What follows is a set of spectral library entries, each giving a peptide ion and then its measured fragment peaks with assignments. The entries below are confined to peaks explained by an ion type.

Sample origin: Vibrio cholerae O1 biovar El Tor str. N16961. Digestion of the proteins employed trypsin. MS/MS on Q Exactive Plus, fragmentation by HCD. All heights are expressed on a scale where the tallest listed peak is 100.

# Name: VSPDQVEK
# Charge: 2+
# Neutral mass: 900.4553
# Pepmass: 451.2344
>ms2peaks
101.071  7 = imm(Q) | 129.102  27 = y1-H2O | 130.086  11 = y1-NH3 |
147.112  20 = y1 | 159.112  51 = a2 | 187.107  42 = b2 |
341.144  29 = PDQ internal | 358.183  57 = y6^2 | 440.210  15 = PDQV internal |
503.282  13 = y4 | 569.257  10 = PDQVE internal | 618.304  31 = y5 |
715.357  100 = y6 | 802.386  23 = y7
Certainty: 99%

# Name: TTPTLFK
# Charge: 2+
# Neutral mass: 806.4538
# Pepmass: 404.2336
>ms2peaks
120.080  13 = imm(F) | 129.102  25 = y1-H2O | 130.086  100 = y1-NH3 |
147.112  22 = y1 | 171.112  6 = TP-CO internal | 175.107  76 = a2 |
181.096  20 = TP-H2O internal | 187.143  2 = TL-CO internal | 199.107  15 = TP internal |
203.102  32 = b2 | 215.138  2 = TL internal | 276.168  3 = y2-H2O |
294.180  59 = y2 | 303.185  16 = y5^2 | 312.190  21 = PTL internal |
407.263  18 = y3 | 459.257  7 = PTLF internal | 508.310  24 = y4 |
587.350  9 = y5-H2O | 605.363  93 = y5
Certainty: 99%

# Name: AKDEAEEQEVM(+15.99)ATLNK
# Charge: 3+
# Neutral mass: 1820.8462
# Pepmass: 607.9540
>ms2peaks
101.071  21 = imm(Q) | 102.055  41 = imm(E) | 129.102  100 = y1-H2O |
130.085  20 = y1-NH3 | 147.112  50 = y1 | 200.139  15 = b2 |
261.154  33 = y2 | 374.238  19 = y3 | 461.238  18 = y8^2 |
475.287  24 = y4 | 546.323  48 = y5 | 629.357  33 = y6-CH4SO |
644.287  26 = b6 | 693.357  87 = y6 | 773.330  24 = b7 |
792.423  33 = y7 | 901.391  18 = b8 | 921.465  21 = y8 |
1030.423  30 = b9
Certainty: 99%

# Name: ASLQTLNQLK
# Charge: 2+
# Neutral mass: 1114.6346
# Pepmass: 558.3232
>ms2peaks
101.071  16 = imm(Q) | 129.102  13 = y1-H2O | 130.086  12 = y1-NH3 |
131.081  10 = a2 | 147.112  17 = y1 | 159.076  15 = b2 |
173.128  20 = SL-CO internal | 201.122  16 = SL internal | 242.148  26 = LQ internal |
243.108  14 = NQ internal | 254.148  26 = b3-H2O | 260.195  12 = y2 |
413.739  10 = y7-H2O^2 | 457.236  10 = QTLN internal | 502.296  27 = y4 |
615.380  33 = y5 | 716.426  100 = y6 | 826.471  14 = y7-H2O |
827.461  43 = y7-NH3 | 844.484  45 = y7 | 957.568  10 = y8
Certainty: 99%